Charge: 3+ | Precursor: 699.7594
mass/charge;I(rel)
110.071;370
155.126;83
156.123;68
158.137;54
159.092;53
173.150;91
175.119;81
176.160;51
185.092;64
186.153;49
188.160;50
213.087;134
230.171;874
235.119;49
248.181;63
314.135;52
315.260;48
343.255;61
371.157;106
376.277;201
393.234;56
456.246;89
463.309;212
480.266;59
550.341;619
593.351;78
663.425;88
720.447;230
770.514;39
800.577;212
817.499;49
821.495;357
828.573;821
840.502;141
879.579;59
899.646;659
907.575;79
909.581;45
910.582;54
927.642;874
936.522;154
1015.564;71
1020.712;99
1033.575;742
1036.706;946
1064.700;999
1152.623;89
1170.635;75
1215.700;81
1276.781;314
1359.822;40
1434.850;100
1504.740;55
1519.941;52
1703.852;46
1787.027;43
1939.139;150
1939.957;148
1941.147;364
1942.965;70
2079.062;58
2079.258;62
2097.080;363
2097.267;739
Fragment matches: y1 (376.277) | y2 (463.309) | y3 (550.341) | y4 (663.425) | y5 (720.447) | y6 (821.495) | y7 (936.522) | y8 (1033.575) | y9 (1170.635) | b1 (343.255) | b3 (828.573) | b4 (927.642) | b5 (1064.700) | b7 (1276.781) | b9 (1434.850) | y8-H2O (1015.564) | y9-H2O (1152.623) | b8-H2O (1359.822) | a1 (315.260) | a3 (800.577) | a4 (899.646) | a5 (1036.706) | prec (2097.267) | int. PD-CO (185.092) | int. PD (213.087) | int. HP (235.119) | int. PDT (314.135) | int. PDTG (371.157) | imm H (110.071) | intact tag (230.171)
Peptide matches: {"(tmt)-LK(tmt)QVHPDTGISSK(tmt)": "confident"}
Formula: C85[13C]12H164N21[15N]3O26; Monoisotopic mass: 2096.2562 Da; Mass error: +0.1 ppm; Share of listed intensity explained: 78%; Cleavages seen: 11 of 12; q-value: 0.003

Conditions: Taxon: Homo sapiens. Experimental condition: strain: iPSC line with NKX2-1 GFP and SFTPC tdTomato reporters; material: iPSC-derived alveolar epithelial type 2 cells; genotype: doxycycline-inducible KRAS G12D in AAVS1; extract: whole proteome; tmt mix: doxycycline vs vehicle. Digest: trypsin. Spectrometer: Q Exactive HF-X. Peaks come from MaxQuant's processed lists, in which most multiply charged fragments are given as 1+.